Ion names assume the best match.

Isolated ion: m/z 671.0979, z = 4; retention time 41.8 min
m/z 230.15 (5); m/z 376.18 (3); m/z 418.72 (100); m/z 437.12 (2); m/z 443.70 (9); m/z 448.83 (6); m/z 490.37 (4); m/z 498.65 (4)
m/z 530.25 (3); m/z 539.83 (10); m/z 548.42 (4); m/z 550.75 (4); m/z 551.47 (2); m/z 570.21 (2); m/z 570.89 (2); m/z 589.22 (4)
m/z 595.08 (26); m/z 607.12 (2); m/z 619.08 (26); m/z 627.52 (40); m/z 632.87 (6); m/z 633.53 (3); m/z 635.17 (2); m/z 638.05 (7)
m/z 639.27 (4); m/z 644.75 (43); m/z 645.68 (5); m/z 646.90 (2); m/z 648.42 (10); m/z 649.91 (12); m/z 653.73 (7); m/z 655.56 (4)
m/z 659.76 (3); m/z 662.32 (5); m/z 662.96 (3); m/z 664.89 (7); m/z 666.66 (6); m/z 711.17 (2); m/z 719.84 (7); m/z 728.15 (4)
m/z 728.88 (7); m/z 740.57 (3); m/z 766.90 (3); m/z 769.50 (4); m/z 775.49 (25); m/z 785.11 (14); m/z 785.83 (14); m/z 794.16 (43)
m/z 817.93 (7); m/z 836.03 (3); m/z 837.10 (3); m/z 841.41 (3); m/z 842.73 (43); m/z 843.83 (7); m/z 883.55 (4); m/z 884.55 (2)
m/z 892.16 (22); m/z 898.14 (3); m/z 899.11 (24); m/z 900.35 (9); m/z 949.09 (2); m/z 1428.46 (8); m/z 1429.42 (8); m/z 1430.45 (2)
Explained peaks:
376.18	y1
443.70	y5^2
627.52	y8^2
728.15	y10^2
892.16	y13^2
595.08	y13^3
949.09	y14^2
638.05	b4
785.11	b5
899.11	b6
1428.46	b11
898.14	b14^2
648.42	b10-H2O^2
794.16	y11^2 or y18^3
1429.42	b11+i
Peptide candidates:
1. [TMT6plex]-AYSSFNPVMSDPNRPPC[Carbamidomethyl]RK[TMT6plex], 0.99
Intensity explained: 34% | Protein: Carboxypeptidase E (Cpe, Q00493) | Position in protein: 284-302 | Organism: Mus musculus | Neutral mass: 2680.362 Da | Stretches of unproven order: A1-S4, P7-M9, S10-D11, P12-R14, P15-R18

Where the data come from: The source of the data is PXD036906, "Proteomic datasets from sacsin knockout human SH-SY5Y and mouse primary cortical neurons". Material from Mus musculus was analysed. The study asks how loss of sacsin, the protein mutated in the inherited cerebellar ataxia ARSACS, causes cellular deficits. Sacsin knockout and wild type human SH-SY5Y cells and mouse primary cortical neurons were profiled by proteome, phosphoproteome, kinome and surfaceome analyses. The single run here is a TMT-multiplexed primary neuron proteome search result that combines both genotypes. Digestion of the proteins employed trypsin. MS2 fragmentation method: CID. The fragment scans are low resolution (about ±0.5 m/z).